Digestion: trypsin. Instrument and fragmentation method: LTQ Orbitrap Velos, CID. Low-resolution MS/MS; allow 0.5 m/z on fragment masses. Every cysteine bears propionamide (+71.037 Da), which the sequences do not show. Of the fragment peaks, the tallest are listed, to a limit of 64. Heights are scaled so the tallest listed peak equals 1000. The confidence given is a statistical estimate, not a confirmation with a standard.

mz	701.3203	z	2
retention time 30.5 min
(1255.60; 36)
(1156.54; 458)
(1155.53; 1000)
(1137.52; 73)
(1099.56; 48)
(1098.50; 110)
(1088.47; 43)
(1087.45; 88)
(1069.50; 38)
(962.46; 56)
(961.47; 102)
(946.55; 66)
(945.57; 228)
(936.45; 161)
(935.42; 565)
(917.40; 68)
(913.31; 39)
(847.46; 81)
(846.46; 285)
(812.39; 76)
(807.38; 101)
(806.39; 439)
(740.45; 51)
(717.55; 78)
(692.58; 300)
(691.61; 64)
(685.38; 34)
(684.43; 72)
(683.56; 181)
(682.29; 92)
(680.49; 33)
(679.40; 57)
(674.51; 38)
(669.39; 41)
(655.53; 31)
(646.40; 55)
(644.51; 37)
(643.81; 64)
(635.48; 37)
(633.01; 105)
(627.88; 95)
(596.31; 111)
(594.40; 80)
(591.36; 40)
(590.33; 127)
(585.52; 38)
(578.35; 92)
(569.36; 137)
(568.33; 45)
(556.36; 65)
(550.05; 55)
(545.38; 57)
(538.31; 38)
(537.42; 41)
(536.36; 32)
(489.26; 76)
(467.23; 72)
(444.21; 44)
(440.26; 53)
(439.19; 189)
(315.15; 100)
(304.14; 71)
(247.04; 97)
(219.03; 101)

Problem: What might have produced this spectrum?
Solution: FVGYETDTCPAK (99%)

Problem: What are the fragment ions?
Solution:
1155.53	y10
935.42	y8
1156.54	y10 M+1
806.39	y7
692.58	precursor-H2O^2
439.19	a4
936.45	y8 M+1
569.36	y10-H2O^2
590.33	y5
596.31	b5
1098.50	y9
807.38	y7 M+1
219.03	a2
315.15	y3
247.04	b2
627.88	y11^2
578.35	b5-H2O or y10^2
1087.45	b9
812.39	b7
489.26	y4
1137.52	y10-H2O
467.23	b4
304.14	b3
917.40	y8-H2O
679.40	b6-H2O
1099.56	y9 M+1
568.33	a5
1088.47	b9 M+1
669.39	a6
591.36	y5 M+1
913.31	b8
1069.50	b9-H2O
1255.60	b11
680.49	b6-H2O M+1

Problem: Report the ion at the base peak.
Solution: That peak, m/z 1155.53, is y10: the last 10 residues (GYETDTCPAK), charge 1+.

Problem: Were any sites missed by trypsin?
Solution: None.